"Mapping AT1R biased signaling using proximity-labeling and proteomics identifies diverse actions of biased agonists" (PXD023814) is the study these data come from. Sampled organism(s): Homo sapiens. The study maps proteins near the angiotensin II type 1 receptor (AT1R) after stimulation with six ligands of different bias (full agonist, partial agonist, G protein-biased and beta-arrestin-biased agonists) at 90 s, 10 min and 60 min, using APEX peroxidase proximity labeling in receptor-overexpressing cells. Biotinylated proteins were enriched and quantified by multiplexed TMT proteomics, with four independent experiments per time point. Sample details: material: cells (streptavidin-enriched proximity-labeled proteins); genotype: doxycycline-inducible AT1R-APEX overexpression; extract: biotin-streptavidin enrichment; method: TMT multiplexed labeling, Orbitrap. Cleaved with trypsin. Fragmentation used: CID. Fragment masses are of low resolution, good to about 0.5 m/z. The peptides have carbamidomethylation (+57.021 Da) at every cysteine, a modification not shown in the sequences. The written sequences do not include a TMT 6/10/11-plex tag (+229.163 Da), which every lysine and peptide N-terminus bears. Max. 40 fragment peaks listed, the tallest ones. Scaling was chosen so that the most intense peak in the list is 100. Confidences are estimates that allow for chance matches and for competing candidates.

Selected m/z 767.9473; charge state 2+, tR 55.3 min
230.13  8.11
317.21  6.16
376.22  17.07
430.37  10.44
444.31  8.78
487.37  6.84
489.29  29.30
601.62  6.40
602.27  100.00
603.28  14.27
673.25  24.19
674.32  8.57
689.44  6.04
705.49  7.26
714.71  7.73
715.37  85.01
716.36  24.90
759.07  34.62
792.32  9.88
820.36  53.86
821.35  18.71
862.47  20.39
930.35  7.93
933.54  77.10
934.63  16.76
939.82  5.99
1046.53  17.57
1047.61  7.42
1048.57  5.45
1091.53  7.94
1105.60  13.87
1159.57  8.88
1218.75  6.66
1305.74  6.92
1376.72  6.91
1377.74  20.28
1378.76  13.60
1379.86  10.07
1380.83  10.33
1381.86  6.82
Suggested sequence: SLGDAFPELK - 99%
Modifications: only the fixed ones
Monoisotopic mass: 1533.8808 Da
Mass error: -0.5 ppm
Protein match: Alanine--tRNA ligase, cytoplasmic (AARS1, P49588)
Observed mass: 1533.880 Da
Peptide ends: one end was not made by the enzyme
Fragment assignments: y(1) at 376.22 | y(2) at 489.29 | y(4) at 715.37 | y(5) at 862.47 | y(6) at 933.54 | y(8) at 1105.60 | y(9) at 1218.75 | b(1) at 317.21 | b(2) at 430.37 | b(3) at 487.37 | b(4) at 602.27 | b(5) at 673.25 | b(6) at 820.36 | b(8) at 1046.53 | b(9) at 1159.57 | precursor-H2O²⁺ at 759.07 | b(4)+i at 603.28 | b(5)+i at 674.32 | y(4)+i at 716.36 | b(6)+i at 821.35 | y(6)+i at 934.63 | b(8)+i at 1047.61